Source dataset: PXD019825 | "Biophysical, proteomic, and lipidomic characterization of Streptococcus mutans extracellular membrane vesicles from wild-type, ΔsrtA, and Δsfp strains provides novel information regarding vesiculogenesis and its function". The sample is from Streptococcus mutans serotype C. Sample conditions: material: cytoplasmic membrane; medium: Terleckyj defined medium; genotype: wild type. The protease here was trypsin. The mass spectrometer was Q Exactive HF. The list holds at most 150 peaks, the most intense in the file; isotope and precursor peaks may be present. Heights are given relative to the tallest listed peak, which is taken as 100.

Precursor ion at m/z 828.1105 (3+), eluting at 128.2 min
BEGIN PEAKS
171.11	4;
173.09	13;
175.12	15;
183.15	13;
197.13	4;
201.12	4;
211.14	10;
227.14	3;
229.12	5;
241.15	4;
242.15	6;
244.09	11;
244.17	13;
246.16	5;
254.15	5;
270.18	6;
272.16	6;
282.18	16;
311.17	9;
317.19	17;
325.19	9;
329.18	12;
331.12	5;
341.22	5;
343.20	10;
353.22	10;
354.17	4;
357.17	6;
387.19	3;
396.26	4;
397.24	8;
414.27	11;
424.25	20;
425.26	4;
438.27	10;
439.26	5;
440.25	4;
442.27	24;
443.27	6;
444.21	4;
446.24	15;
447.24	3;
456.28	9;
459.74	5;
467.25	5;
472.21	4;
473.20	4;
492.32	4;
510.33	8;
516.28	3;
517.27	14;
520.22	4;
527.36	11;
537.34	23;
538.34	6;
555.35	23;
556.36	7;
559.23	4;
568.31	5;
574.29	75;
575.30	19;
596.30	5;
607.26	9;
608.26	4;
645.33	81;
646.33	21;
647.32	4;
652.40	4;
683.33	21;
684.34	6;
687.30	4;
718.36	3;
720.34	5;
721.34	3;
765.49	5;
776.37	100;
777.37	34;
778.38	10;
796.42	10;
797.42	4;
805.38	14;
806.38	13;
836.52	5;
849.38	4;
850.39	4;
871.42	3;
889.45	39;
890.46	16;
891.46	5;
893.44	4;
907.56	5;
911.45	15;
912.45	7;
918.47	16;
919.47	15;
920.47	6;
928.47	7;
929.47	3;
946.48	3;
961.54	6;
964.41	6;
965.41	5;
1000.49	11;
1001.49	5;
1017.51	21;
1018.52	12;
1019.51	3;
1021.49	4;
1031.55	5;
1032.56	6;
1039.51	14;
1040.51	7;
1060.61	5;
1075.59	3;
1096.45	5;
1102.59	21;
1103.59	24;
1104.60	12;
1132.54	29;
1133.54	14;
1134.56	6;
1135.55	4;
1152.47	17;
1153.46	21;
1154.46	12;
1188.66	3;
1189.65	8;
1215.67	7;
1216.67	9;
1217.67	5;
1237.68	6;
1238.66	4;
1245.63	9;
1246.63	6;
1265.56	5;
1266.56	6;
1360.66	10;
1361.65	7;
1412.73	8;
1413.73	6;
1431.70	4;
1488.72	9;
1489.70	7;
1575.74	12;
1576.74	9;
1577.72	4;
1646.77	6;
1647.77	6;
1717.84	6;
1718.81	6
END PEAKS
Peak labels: 171.11 internal-AV, 173.09 b_2+, 175.12 y_1+, 183.15 internal-LP-CO, 211.14 internal-LP, 242.15 internal-QL, 244.09 internal-DQ, 244.17 a_3+, 246.16 y_2+, 254.15 b_3-H2O+, 270.18 internal-VGL, 272.16 b_3+, 282.18 internal-PIA, 311.17 b_4-H2O+, 317.19 y_3+, 329.18 b_4+, 331.12 internal-SGAD, 341.22 internal-AVGL, 343.20 internal-IAAS, 353.22 internal-PIAA, 357.17 internal-LDQ, 414.27 a_5+, 424.25 b_5-H2O+, 425.26 b_5-H2O+ iso1, 440.25 internal-PIAAS, 442.27 b_5+, 443.27 b_5+ iso1, 446.24 y_4+, 447.24 y_4+ iso1, 472.21 internal-DLDQ, 517.27 y_5+, 527.36 a_6+, 537.34 b_6-H2O+, 538.34 b_6-H2O+ iso1, 555.35 b_6+, 556.36 b_6+ iso1, 574.29 y_6+, 575.30 y_6+ iso1, 645.33 y_7+, 646.33 y_7+ iso1, 652.40 b_7+, 765.49 b_8+, 776.37 y_8+, 777.37 y_8+ iso1, 778.38 y_8+ iso2, 836.52 b_9+, 889.45 y_9+, 890.46 y_9+ iso1, 891.46 y_9+ iso2, 907.56 b_10+, 1000.49 y_10-NH3+, 1001.49 y_10-NH3+ iso1, 1017.51 y_10+, 1018.52 y_10+ iso1, 1132.54 y_11+, 1133.54 y_11+ iso1, 1237.68 b_14+, 1245.63 y_12+, 1246.63 y_12+ iso1, 1360.66 y_13+, 1431.70 y_14+, 1488.72 y_15+, 1575.74 y_16+, 1576.74 y_16+ iso1, 1646.77 y_17+, 1647.77 y_17+ iso1
Interpretation: TAVGLLPIAASGADLDQLMAGAEAAR (90%)
Monoisotopic mass: 2481.2897 Da
Error: +8.0 ppm
Intensity explained: 62%
Backbone bonds with an ion: 24 of 25
From protein: Glucose-6-phosphate isomerase (pgi, Q9X670)
Protein positions: 213-238
Protein's organism: Streptococcus mutans
Precursor neutral mass: 2481.310 Da
Cleavage: one end was not made by the enzyme